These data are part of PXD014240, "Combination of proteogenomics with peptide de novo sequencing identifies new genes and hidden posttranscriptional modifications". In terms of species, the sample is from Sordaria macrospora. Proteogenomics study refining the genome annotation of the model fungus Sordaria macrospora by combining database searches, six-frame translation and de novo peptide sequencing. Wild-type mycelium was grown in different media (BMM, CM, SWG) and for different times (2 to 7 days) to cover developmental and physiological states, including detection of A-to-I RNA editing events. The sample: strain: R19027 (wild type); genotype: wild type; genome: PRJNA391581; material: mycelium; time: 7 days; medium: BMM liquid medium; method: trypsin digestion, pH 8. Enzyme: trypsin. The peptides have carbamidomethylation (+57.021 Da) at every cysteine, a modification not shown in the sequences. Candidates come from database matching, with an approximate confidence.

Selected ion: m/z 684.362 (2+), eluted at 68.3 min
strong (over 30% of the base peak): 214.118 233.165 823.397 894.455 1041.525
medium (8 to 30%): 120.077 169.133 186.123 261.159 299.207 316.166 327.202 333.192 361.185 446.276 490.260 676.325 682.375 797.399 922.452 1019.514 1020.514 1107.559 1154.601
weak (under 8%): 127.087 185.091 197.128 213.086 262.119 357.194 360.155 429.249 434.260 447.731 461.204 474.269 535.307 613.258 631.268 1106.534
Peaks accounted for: 185.091 int(PD-CO); 186.123 a3; 213.086 int(PD); 214.118 b3; 233.165 int(IF-CO); 261.159 int(IF); 299.207 a4; 327.202 b4; 360.155 int(FPD); 434.260 y4; 446.276 a5; 447.731 y8++; 461.204 int(PDFT); 474.269 b5; 535.307 y5; 682.375 y6; 797.399 y7; 894.455 y8; 1041.525 y9; 1154.601 y10
Sequence: GGVIFPDFTSTVK [confident, 99%]
Mods: none; Elemental formula: C64H98N14O19; Monoisotopic mass: 1366.7133 Da; Share of listed intensity explained: 62%; Backbone bonds with an ion: 7 of 12; From protein: Uncharacterized protein (SMACR_09267, A0A8S8ZEP6); Position in protein: 277-289; Species: Sordaria macrospora; Measured neutral mass: 1366.709 Da; Order not fixed by the main ion series: G1-V3, S10-K13